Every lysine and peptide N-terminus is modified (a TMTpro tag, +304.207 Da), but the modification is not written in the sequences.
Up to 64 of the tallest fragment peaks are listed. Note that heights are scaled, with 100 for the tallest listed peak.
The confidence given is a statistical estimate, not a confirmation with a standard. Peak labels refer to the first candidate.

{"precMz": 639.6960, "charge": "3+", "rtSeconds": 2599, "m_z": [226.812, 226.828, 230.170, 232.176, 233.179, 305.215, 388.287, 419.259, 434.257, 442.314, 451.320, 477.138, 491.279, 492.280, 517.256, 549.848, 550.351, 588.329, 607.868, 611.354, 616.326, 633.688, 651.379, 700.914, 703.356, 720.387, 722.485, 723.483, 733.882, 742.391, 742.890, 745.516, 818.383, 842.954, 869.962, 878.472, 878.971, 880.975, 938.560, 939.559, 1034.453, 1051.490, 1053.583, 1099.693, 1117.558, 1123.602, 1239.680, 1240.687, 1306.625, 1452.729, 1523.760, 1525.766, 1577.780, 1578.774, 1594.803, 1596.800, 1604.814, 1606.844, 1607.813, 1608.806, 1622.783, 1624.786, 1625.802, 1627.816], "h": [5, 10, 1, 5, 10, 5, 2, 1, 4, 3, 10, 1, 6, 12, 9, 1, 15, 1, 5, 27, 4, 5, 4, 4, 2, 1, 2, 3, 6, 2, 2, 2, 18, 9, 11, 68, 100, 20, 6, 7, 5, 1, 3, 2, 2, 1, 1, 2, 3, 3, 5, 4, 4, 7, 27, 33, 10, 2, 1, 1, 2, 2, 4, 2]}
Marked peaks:
y1 +K	451.32
y2²⁺ +K	442.31
y4 +SE	1099.69
y4²⁺	550.35
y5²⁺ +D	607.87
y6²⁺ +S	651.38
y7²⁺ +V	700.91
b2 +N[Ammonia-loss]D	517.26
b3 +V	616.33
b4 +S	703.36
b5 +D	818.38
b7 +SE	1034.45
b8²⁺ +K	733.88
a3	588.33
parent-H2O³⁺	633.69
intact tag	305.22
Proposed peptides: {"N[Ammonia-loss]DVSDSEKK": "weak"}

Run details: The sample was digested using trypsin. Instrument for these spectra: Orbitrap Fusion Lumos.